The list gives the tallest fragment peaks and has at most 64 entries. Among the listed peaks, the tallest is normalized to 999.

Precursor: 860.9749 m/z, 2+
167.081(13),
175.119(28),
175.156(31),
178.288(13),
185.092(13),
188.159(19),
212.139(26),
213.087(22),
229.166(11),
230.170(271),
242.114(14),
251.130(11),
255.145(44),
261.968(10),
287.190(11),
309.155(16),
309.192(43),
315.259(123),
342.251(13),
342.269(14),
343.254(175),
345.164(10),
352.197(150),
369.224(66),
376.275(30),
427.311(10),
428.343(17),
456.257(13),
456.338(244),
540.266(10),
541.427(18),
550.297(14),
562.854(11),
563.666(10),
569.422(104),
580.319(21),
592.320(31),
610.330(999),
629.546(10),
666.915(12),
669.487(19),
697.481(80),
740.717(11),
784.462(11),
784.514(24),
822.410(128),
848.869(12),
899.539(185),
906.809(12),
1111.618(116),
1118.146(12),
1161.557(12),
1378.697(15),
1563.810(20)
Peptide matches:
  (+229.16)-ILIQSDPDPGSPPR, high
Formula: C73[13C]4H126N19[15N]O24 | Precursor error: -0.3 ppm | Share of listed intensity explained: 87% | Backbone bonds with an ion: 10 of 13 | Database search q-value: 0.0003
Marked peaks: y1 +R at 175.119, y3 +PP at 369.224, y4 +S at 456.257, y6 +PG at 610.330, y8 +PD at 822.410, y13 at 1378.697, b1 +(+229.16)-I at 343.254, b2 +L at 456.338, b3 +I at 569.422, b4 +Q at 697.481, b5 +S at 784.514, b6 +D at 899.539, b8 +PD at 1111.618, y2-NH3 at 255.145, y3-NH3 at 352.197, y6-H2O at 592.320, a1 at 315.259, a2 at 428.343, a3 at 541.427, a4 at 669.487, int(SP-H2O) at 167.081, int(SP) at 185.092, int(DP) at 213.087, int(PGS) at 242.114, cleaved tag at 230.170

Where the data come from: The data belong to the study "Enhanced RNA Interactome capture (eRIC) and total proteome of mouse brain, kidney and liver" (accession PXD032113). The biological material was derived from Mus musculus. Ex vivo enhanced RNA interactome capture (eRIC) was used to define the RNA-bound proteomes of mouse brain, kidney and liver, comparing UV-crosslinked organ cryosections with non-crosslinked controls and with the total proteome input. Conditions of this sample: strain: C57BL/6J; genotype: wild type. Digestion of the proteins employed trypsin. Run on Orbitrap Fusion Lumos.